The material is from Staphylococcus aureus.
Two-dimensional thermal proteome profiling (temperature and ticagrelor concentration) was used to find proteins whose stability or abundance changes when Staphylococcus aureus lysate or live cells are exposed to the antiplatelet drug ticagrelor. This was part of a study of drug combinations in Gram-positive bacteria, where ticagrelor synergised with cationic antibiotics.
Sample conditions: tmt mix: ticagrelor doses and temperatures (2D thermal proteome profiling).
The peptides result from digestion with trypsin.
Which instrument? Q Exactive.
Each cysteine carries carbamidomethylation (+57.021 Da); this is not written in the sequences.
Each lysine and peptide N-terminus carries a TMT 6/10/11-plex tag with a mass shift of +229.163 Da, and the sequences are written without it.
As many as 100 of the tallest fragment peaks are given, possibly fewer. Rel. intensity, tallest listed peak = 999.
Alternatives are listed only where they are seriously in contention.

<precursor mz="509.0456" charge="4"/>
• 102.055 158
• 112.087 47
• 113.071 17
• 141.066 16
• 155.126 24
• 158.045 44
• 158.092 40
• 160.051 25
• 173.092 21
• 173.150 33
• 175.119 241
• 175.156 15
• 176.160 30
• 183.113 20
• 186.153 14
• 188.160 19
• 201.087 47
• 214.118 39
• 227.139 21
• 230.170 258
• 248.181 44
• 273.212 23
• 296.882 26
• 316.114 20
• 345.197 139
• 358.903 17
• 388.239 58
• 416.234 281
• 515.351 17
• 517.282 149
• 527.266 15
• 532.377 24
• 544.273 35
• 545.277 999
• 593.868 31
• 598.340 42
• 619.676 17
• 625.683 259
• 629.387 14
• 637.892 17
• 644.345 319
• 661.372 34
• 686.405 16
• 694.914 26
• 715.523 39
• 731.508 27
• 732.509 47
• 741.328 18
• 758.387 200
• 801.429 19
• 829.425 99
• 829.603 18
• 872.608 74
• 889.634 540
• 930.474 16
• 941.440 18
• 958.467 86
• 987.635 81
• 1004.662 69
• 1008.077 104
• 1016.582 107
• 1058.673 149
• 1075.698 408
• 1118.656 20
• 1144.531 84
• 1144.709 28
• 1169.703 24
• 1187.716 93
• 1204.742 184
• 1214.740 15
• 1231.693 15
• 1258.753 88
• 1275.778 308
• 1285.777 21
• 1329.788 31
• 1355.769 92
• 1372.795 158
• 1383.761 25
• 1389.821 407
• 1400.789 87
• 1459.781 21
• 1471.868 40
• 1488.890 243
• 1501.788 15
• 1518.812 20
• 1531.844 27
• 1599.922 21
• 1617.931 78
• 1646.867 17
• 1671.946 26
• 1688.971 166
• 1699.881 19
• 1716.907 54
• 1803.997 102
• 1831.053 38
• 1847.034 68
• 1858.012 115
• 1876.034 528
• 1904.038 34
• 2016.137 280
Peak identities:
  175.119 y1
  532.377 y2
  889.634 y3
  1004.662 y4
  1075.698 y5
  1204.742 y6
  1275.778 y7
  1389.821 y8
  1488.890 y9
  1617.931 y10
  1688.971 y11
  345.197 b1
  416.234 b2
  545.277 b3
  644.345 b4
  758.387 b5
  829.425 b6
  958.467 b7
  1144.531 b9
  1501.788 b10
  158.092 y1-NH3
  515.351 y2-NH3
  872.608 y3-NH3
  987.635 y4-NH3
  1058.673 y5-NH3
  1187.716 y6-NH3
  593.868 y6-H2O²⁺
  1258.753 y7-NH3
  629.387 y7-H2O²⁺
  1372.795 y8-NH3
  686.405 y8-H2O²⁺
  1471.868 y9-NH3
  1599.922 y10-H2O
  1671.946 y11-NH3
  527.266 b3-H2O
  941.440 b7-NH3
  388.239 a2
  517.282 a3
  801.429 a6
  930.474 a7
  173.092 internal AE-CO
  201.087 internal AE
  214.118 internal VN
  316.114 internal EAD
  715.523 internal KK
  102.055 E immonium
  112.087 R-NH3 immonium
  230.170 tag ion
Candidate sequences: {"DAEVNAEADKKR": "99%"}
Modifications: only the fixed ones
Formula: C78[13C]12H152N21[15N]3O28
Calculated mass: 2032.1522 Da
Error: +0.6 ppm
Intensity explained: 70%
Precursor neutral mass: 2032.153 Da
Stretches of unproven order: none